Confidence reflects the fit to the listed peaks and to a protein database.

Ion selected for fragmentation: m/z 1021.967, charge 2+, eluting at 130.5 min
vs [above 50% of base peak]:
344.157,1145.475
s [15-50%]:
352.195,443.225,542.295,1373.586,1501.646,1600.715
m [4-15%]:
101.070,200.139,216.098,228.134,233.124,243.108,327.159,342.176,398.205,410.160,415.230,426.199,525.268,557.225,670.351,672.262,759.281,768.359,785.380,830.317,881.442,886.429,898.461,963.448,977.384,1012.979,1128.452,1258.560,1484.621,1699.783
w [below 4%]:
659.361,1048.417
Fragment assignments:
  557.225 y4+
  759.281 y6+ +SD
  830.317 y7+ +A
  977.384 y8+ +F
  1048.417 y9+ +A
  1145.475 y10+ +P
  1258.560 y11+ +I
  1373.586 y12+ +D
  1501.646 y13+ +Q
  1600.715 y14+ +V
  1699.783 y15+ +V
  216.098 b2+ +TN
  344.157 b3+ +Q
  443.225 b4+ +V
  542.295 b5+ +V
  670.351 b6+ +Q
  785.380 b7+ +D
  898.461 b8+ +I
  1128.452 y10-NH3+
  1484.621 y13-NH3+
  426.199 b4-NH3+
  525.268 b5-NH3+
  768.359 b7-NH3+
  881.442 b8-NH3+
  415.230 a4+
  200.139 int QV-CO
  228.134 int QV
  243.108 int NQ
  342.176 int NQV
  101.070 immonium Q
Rank 1: TNQVVQDIPAFASDFNC[+45.9877]K
How sure: confident, 99%
Formula: C88H135N23O29S2 | Calculated monoisotopic mass: 2041.9237 Da | Cleavages seen: 12 of 17 | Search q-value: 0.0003 | Source protein: Peptidase_M13 domain-containing protein (HPBE_LOCUS15601, A0A3P8B1C5) | Position in protein: 205-222 | Organism: Heligmosomoides polygyrus | Stretches of unproven order: T1-N2, S13-D14, F15-K18

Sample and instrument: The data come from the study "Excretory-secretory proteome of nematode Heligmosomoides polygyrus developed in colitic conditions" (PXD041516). Species: Heligmosomoides polygyrus bakeri. Recorded for this sample: material: excretory-secretory products; time: L4 stage (6 days post infection). enzyme=trypsin. Analysis was carried out on LTQ Orbitrap Elite.